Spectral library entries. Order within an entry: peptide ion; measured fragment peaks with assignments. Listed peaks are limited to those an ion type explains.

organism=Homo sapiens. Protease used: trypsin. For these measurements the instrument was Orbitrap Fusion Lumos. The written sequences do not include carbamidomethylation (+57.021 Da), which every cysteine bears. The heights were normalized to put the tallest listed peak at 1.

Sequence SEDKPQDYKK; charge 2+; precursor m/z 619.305
- 129.102 ... 0.861 "y1-H2O"
- 130.086 ... 0.172 "y1-NH3"
- 147.112 ... 0.238 "y1"
- 189.086 ... 0.209 "a2"
- 217.082 ... 0.166 "b2"
- 226.119 ... 0.362 "internal-PQ"
- 244.129 ... 0.334 "internal-DK"
- 438.271 ... 0.282 "y3"
- 453.756 ... 0.203 "y7²⁺"
- 610.306 ... 0.155 "precursor-H2O²⁺"
- 778.407 ... 1.000 "y6"
- 800.340 ... 0.250 "b7"
- 963.410 ... 0.203 "b8"
- 1021.526 ... 0.250 "y8"
- 1091.488 ... 0.191 "b9"
Reliability: 0.99